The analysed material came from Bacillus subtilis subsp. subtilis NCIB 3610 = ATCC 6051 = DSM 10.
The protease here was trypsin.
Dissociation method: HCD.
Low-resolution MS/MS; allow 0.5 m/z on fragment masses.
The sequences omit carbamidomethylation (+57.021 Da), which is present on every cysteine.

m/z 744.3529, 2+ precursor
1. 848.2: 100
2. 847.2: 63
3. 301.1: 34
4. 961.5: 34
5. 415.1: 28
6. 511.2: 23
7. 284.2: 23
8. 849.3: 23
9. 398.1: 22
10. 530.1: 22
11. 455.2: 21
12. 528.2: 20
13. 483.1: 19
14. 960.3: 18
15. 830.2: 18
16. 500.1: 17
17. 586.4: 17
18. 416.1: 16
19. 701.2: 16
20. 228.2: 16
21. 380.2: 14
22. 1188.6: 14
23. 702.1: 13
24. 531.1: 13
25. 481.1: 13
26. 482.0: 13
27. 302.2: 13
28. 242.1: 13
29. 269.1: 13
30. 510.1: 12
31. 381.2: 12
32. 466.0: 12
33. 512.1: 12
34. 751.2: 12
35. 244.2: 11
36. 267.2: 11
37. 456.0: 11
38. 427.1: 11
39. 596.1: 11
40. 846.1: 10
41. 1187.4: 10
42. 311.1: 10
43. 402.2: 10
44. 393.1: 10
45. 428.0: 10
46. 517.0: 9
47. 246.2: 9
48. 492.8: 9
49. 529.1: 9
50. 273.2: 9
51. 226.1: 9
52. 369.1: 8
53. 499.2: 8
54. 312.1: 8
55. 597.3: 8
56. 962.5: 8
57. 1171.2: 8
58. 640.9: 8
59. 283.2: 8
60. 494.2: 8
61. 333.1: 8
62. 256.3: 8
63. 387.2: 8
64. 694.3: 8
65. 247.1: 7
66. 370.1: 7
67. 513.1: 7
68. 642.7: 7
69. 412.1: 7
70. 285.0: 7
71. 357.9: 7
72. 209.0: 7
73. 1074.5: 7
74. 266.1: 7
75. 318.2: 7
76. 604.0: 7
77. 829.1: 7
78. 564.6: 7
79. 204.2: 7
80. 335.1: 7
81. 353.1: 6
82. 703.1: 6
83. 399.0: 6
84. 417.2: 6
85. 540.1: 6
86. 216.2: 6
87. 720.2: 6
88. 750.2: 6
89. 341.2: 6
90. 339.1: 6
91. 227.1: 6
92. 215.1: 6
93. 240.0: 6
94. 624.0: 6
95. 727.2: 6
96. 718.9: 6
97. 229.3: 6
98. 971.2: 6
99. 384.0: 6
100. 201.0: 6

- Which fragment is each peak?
  393.1: y3
530.1: y4
750.2: y6
847.2: y7
960.3: y8
1187.4: y10
301.1: b3
415.1: b4
528.2: b5
398.1: b4-NH3
510.1: b5-H2O
511.2: b5-NH3
720.2: b7-H2O
273.2: a3
387.2: a4
500.1: a5
399.0: b4-NH3 iso1
529.1: b5 iso1

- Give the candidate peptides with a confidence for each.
  #1 NGENILPGYHMDK (prob. 0.99)

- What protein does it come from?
  Uncharacterized protein YyaQ (yyaQ, P37507), residues 77 to 89.